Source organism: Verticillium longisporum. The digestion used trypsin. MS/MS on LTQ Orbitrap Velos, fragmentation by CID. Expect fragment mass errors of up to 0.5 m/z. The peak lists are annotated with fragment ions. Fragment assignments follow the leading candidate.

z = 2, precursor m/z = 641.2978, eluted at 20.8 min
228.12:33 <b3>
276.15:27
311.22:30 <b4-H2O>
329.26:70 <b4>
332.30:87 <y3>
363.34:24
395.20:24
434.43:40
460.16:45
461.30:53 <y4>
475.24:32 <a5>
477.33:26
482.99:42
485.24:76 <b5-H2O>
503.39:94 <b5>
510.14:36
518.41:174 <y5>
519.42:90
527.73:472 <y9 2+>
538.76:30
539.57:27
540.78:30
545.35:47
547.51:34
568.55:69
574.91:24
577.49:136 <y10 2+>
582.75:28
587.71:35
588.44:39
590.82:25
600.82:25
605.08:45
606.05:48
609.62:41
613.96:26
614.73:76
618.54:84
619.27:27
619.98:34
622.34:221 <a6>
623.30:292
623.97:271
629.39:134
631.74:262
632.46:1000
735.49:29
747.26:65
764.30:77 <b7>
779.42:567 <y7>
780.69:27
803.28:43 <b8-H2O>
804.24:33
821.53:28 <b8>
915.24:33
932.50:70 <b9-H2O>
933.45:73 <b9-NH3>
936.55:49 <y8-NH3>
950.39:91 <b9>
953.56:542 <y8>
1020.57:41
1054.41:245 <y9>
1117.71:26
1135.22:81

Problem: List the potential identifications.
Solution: AGVTC(+71.04)FNGEGQK
Assignment confidence: 90%

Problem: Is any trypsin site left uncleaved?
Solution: It has none.

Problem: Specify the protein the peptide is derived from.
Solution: Ecp2 effector protein-like domain-containing protein (HYQ45_001382, A0A8I2ZZF3), residues 179 to 190; the same sequence is also encoded elsewhere (other genes: 1).

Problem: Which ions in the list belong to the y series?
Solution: y3, y4, y5, y7, y8, y9 and y10.

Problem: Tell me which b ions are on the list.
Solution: b3, b4, b5, b7, b8 and b9.